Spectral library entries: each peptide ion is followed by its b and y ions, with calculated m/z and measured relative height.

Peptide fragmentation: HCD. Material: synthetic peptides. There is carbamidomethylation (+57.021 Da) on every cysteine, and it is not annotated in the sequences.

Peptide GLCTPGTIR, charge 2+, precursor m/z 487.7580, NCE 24
171.113[0.14] "b_2"
175.119[0.02] "y_1"
272.166[0.04] "y_5^2"
288.203[0.01] "y_2"
331.143[0.21] "b_3"
402.705[0.42] "y_7^2"
432.191[0.07] "b_4"
446.272[0.04] "y_4"
459.247[0.01] "y_8^2"
543.325[1.00] "y_5"
644.373[0.47] "y_6"
804.403[0.41] "y_7"

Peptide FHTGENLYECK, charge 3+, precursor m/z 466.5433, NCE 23
147.113[0.03] "y_1"
285.135[0.07] "b_2"
286.627[0.02] "b_5^2"
300.128[0.17] "y_4^2"
307.143[0.18] "y_2"
343.648[0.10] "b_6^2"
356.670[0.07] "y_5^2"
400.190[0.08] "b_7^2"
436.186[0.52] "y_3"
443.204[0.01] "b_4"
572.246[0.11] "b_5"
599.249[1.00] "y_4"
686.289[0.65] "b_6"
712.333[0.07] "y_5"
799.373[0.20] "b_7"

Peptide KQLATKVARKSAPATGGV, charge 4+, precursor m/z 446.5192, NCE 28
118.086[0.30] "y_1"
175.108[0.26] "y_2"
232.129[0.06] "y_3"
333.177[0.02] "y_4"
370.245[0.01] "b_3"
385.250[0.02] "b_7^2"
428.270[0.01] "b_12^3"
460.621[0.02] "b_13^3"
484.300[0.11] "b_14^3"
517.982[0.24] "b_15^3"
536.990[0.38] "b_16^3"
542.330[0.02] "b_5"
555.997[1.00] "b_17^3"
641.901[0.05] "b_12^2"
670.425[0.05] "b_6"
725.946[0.03] "b_14^2"

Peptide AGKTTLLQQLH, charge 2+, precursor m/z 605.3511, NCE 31
129.066[0.02] "b_2"
156.077[1.00] "y_1"
257.161[0.25] "b_3"
269.161[0.24] "y_2"
358.208[0.36] "b_4"
397.219[0.16] "y_3"
407.245[0.03] "b_8^2"
459.256[0.11] "b_5"
471.274[0.04] "b_9^2"
525.278[0.21] "y_4"
541.322[0.22] "y_9^2"
569.833[0.12] "y_10^2"
572.340[0.18] "b_6"
638.362[0.38] "y_5"
685.424[0.15] "b_7"
751.446[0.24] "y_6"
813.483[0.07] "b_8"
852.494[0.40] "y_7"
941.541[0.07] "b_9"
953.541[0.46] "y_8"
1054.625[0.10] "b_10"

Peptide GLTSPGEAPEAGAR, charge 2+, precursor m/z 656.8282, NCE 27
171.113[0.10] "b_2"
272.160[0.10] "b_3"
303.178[0.02] "y_3"
359.193[0.05] "b_4"
374.215[0.03] "y_4"
456.245[0.01] "b_5"
477.736[1.00] "y_10^2"
521.252[0.27] "y_11^2"
571.775[0.02] "y_12^2"
600.310[0.26] "y_6"
642.309[0.02] "b_7"
671.347[0.17] "y_7"
713.346[0.02] "b_8"
800.390[0.04] "y_8"
857.411[0.12] "y_9"
954.464[0.76] "y_10"
1041.496[0.10] "y_11"
1142.544[0.04] "y_12"

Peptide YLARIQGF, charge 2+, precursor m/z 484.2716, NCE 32
166.086[0.16] "y_1"
223.108[0.11] "y_2"
277.155[0.08] "b_2"
351.166[0.01] "y_3"
464.250[0.02] "y_4"
504.293[0.09] "b_4"
617.377[0.04] "b_5"
620.352[0.06] "y_5"
691.389[1.00] "y_6"
745.436[0.13] "b_6"
802.457[0.06] "b_7"
804.473[0.34] "y_7"

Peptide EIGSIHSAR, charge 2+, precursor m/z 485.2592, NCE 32
175.119[0.11] "y_1"
235.627[0.14] "y_4^2"
243.134[0.05] "b_2"
246.156[0.05] "y_2"
292.169[0.05] "y_5^2"
333.188[0.31] "y_3"
335.685[0.04] "y_6^2"
364.196[0.19] "y_7^2"
387.187[0.02] "b_4"
420.738[0.06] "y_8^2"
470.247[0.53] "y_4"
583.331[0.16] "y_5"
670.363[0.10] "y_6"
727.385[1.00] "y_7"
795.400[0.01] "b_8"
840.469[0.02] "y_8"

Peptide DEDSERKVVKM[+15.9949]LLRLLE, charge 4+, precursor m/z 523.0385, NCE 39
148.060[0.99] "y_1"
245.077[0.66] "b_2"
261.145[0.16] "y_2"
322.211[0.02] "y_5^2"
360.104[0.07] "b_3"
374.229[0.02] "y_3"
378.753[0.02] "y_6^2"
480.225[0.06] "b_8^2"
505.325[0.03] "y_12^3"
516.318[0.17] "y_8^2"
529.759[0.03] "b_9^2"
530.330[0.56] "y_4"
565.852[0.05] "y_9^2"
572.642[0.21] "b_14^3"
577.350[0.39] "y_14^3"
593.807[0.13] "b_10^2"
615.692[1.00] "y_15^3"
643.414[0.87] "y_5"
648.031[0.04] "b_16^3"
658.707[0.20] "y_16^3"
756.498[0.87] "y_6"
860.374[0.03] "b_7"
903.533[0.32] "y_7"
1031.628[0.07] "y_8"
1058.511[0.04] "b_9"
1130.697[0.03] "y_9"

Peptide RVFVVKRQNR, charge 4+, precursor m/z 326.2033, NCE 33
175.119[0.38] "y_1"
256.177[0.64] "b_2"
287.164[0.07] "y_4^2"
289.162[0.06] "y_2"
351.212[0.53] "y_5^2"
400.746[1.00] "y_6^2"
403.245[0.72] "b_3"
417.220[0.18] "y_3"
450.280[0.33] "y_7^2"
502.314[0.13] "b_4"
523.815[0.04] "y_8^2"

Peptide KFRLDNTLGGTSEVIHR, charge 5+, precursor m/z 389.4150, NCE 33
156.593[0.03] "y_2^2"
175.119[1.00] "y_1"
213.135[0.04] "y_3^2"
216.640[0.04] "b_3^2"
262.669[0.07] "y_4^2"
273.182[0.05] "b_4^2"
281.156[0.03] "y_7^3"
312.178[0.77] "y_2"
327.190[0.04] "y_5^2"
330.695[0.21] "b_5^2"
370.706[0.34] "y_6^2"
387.716[0.41] "b_6^2"
421.230[0.23] "y_7^2"
425.262[0.86] "y_3"
432.272[0.05] "b_3"
438.240[0.70] "b_7^2"
449.741[0.08] "y_8^2"
478.251[0.15] "y_9^2"
524.330[0.68] "y_4"
534.793[0.02] "y_10^2"
545.356[0.06] "b_4"
653.373[0.36] "y_5"
660.383[0.07] "b_5"
740.405[0.35] "y_6"
774.426[0.11] "b_6"
841.453[0.02] "y_7"

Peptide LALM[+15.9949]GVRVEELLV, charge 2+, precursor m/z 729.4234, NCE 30
118.086[0.06] "y_1"
185.128[0.12] "b_2"
231.170[0.38] "y_2"
298.213[0.09] "b_3"
379.223[0.01] "b_7^2"
428.757[0.02] "b_8^2"
445.248[0.06] "b_4"
493.279[0.16] "b_9^2"
502.269[0.02] "b_5"
557.800[1.00] "b_10^2"
601.338[0.03] "b_6"
614.342[0.21] "b_11^2"
757.439[0.05] "b_7"
856.507[0.04] "b_8"
857.509[0.07] "y_7"
956.578[0.01] "y_8"
985.550[0.07] "b_9"
1013.599[0.11] "y_9"
1114.593[0.71] "b_10"
1160.634[0.08] "y_10"
1227.677[0.74] "b_11"
1273.718[0.02] "y_11"
1340.761[0.06] "b_12"

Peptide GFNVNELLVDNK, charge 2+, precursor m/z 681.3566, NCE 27
147.113[0.06] "y_1"
205.097[0.21] "b_2"
261.156[0.33] "y_2"
319.140[0.58] "b_3"
376.183[0.62] "y_3"
418.208[0.19] "b_4"
475.251[0.47] "y_4"
532.251[0.02] "b_5"
579.312[0.05] "y_10^2"
588.335[0.37] "y_5"
661.294[0.07] "b_6"
701.419[0.32] "y_6"
774.378[0.06] "b_7"
830.462[0.24] "y_7"
887.462[0.06] "b_8"
944.505[1.00] "y_8"
986.531[0.04] "b_9"
1043.573[0.27] "y_9"
1157.616[0.22] "y_10"

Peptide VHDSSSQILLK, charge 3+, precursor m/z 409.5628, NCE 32
147.113[0.95] "y_1"
187.144[0.02] "y_3^2"
237.135[0.81] "b_2"
260.197[1.00] "y_2"
307.132[0.02] "b_6^2"
352.162[0.50] "b_3"
373.281[0.75] "y_3"
439.194[0.31] "b_4"
486.365[0.64] "y_4"
526.226[0.27] "b_5"
613.258[0.14] "b_6"
614.424[0.11] "y_5"
701.456[0.06] "y_6"
741.316[0.26] "b_7"
854.400[0.07] "b_8"